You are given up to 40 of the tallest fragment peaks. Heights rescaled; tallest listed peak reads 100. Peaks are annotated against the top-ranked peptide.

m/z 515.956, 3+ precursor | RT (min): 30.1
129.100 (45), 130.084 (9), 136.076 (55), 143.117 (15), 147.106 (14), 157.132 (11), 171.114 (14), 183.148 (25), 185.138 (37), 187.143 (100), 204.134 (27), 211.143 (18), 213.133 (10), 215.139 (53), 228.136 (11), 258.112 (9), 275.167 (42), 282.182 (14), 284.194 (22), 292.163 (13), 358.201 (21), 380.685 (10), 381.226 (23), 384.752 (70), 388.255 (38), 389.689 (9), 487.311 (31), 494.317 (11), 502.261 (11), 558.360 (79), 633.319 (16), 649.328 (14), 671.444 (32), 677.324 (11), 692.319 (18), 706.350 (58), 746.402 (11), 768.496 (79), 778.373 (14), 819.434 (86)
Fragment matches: 204.134 -> y2 | 388.255 -> y4 | 558.360 -> y6 | 671.444 -> y7 | 768.496 -> y8 | 384.752 -> y8(2+) | 292.163 -> b2 | 677.324 -> b5 | 778.373 -> b6 | 389.689 -> b6(2+) | 130.084 -> y1-NH3 | 380.685 -> b6-H2O(2+) | 649.328 -> a5 | 143.117 -> internal-AV-CO | 171.114 -> internal-AV | 183.148 -> internal-PL-CO | 211.143 -> internal-PL | 282.182 -> internal-PLA | 284.194 -> internal-LAV | 136.076 -> imm. Y
Rank 1: YKQEQTPLAVIAGK
Reliability: near certain, 99%
Mods: none; Intensity explained: 48%; Bond coverage: 7 of 13; Source protein: Aconitate hydratase A (acnA, P25516); Neutral mass: 1544.846 Da

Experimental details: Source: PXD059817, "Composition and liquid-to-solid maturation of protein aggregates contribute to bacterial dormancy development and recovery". The material is from Escherichia coli. The study examines how protein aggregation, especially of energy-related proteins, drives ATP depletion and dormancy in Escherichia coli, and how aggregates mature from liquid-like condensates to solid aggregates during the transition from persister to viable-but-nonculturable state. Insoluble protein aggregates were isolated from cultures and analysed by proteomics; only one run is deposited. Experimental condition: material: cells; extract: insoluble protein aggregates (detergent-washed pellet). Proteins were proteolysed with trypsin. Acquired on Q Exactive HF.